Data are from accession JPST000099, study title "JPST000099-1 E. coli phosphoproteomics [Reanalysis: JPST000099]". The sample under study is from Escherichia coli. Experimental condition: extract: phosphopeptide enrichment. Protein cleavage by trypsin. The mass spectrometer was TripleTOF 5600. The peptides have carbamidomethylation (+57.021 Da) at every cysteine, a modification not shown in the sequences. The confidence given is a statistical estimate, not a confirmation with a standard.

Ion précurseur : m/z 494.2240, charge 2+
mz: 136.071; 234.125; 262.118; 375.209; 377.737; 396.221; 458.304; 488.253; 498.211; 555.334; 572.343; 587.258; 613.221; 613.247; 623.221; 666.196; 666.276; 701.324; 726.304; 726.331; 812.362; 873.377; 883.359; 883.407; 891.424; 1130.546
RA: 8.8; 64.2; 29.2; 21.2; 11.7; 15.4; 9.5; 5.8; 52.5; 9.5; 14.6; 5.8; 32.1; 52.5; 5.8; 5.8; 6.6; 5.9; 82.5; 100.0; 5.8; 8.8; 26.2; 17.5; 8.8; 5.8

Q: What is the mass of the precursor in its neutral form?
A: The value is 986.433 Da, the product of (m/z − 1.00728) and 2.

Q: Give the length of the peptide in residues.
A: Its length is 7 residues.

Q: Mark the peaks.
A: 498.211 = y3 +YCR, 613.247 = y4 +D, 726.331 = y5 +L, 873.377 = y6 +F, 262.118 = b2 +NF, 375.209 = b3 +L, 234.125 = a2

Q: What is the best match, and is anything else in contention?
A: NFLDYCR (confidence 0.98)

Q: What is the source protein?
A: Peptidyl-prolyl cis-trans isomerase B (ppiB, P23869), residues 26 to 32.

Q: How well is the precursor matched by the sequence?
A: The mass error is +5.5 ppm, as the calculated m/z is 494.2213.

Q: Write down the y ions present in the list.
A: y3, y4, y5 and y6.

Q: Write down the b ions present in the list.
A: b2 and b3.